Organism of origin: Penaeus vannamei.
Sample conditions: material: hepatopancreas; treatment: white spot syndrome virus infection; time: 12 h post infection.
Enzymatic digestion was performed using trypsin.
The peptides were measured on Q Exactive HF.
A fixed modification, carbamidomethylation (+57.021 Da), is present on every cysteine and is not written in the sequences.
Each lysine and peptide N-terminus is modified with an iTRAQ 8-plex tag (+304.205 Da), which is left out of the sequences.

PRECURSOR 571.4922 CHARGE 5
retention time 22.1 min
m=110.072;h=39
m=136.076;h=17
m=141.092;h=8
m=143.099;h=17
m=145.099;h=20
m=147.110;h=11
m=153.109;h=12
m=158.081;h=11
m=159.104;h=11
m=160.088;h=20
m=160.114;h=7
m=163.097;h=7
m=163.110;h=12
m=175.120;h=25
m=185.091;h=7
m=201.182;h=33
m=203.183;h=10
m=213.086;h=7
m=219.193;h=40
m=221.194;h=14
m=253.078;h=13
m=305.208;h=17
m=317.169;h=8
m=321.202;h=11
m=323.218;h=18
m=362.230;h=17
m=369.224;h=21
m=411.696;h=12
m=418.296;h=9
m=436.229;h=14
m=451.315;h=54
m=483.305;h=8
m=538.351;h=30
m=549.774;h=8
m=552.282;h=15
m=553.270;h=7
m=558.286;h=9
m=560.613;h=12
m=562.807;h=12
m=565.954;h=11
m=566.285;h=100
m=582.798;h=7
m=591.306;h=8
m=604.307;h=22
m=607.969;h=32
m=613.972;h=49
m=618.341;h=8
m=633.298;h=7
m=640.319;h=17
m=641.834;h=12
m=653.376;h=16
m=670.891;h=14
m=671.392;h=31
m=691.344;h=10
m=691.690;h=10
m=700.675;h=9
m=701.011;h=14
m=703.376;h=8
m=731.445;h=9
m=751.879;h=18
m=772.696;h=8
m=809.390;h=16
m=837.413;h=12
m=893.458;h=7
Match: GQQIHSHDYREPSPYTDSK
Confidence: 99%
Chemical formula: C110[13C]14H189N35[15N]2O40 | Calculated mass: 2852.4303 Da | Precursor mass error: -2.0 ppm | Explained intensity: 29% | Bond coverage: 9 of 18 | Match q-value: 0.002
Fragment assignments:
451.32  y1
538.35  y2
653.38  y3
362.23  b1
618.34  b3
731.45  b4
604.31  b8(2+)
613.97  b13(3+)
700.68  b15(3+)
772.70  b17(3+)
591.31  y8-17(2+)
110.07  imm(H)
136.08  imm(Y)
305.21  intact tag
701.01  b15(3+) 13C